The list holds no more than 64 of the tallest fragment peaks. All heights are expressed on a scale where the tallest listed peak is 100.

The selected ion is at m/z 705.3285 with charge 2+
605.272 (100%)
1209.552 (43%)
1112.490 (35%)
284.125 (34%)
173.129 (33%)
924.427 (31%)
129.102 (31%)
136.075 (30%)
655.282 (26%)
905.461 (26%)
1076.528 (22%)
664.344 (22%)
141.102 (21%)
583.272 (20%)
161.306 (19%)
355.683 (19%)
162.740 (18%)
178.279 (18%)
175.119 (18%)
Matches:
  TVPGMENVEFMR (probable)
Theoretical neutral mass: 1408.6479 Da
Bond coverage: 4 of 11
Species: Eubacterium maltosivorans
Precursor neutral mass: 1408.642 Da
Order taken from the database: T1-V2, G4-M5, E6-M11
Peak labels:
m/z 175.119: y1
m/z 924.427: y7
m/z 1112.490: y9
m/z 1209.552: y10
m/z 605.272: y10(2+)
m/z 173.129: a2

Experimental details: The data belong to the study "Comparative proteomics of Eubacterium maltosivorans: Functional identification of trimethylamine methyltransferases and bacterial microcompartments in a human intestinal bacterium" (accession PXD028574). Sample from Eubacterium maltosivorans. Recorded for this sample: material: cells; medium: basal medium with 2.5 g/L peptone and 2.5 g/L yeast extract; time: late exponential phase. Digestion was done with trypsin. Which instrument and fragmentation? Orbitrap Exploris 480 and HCD.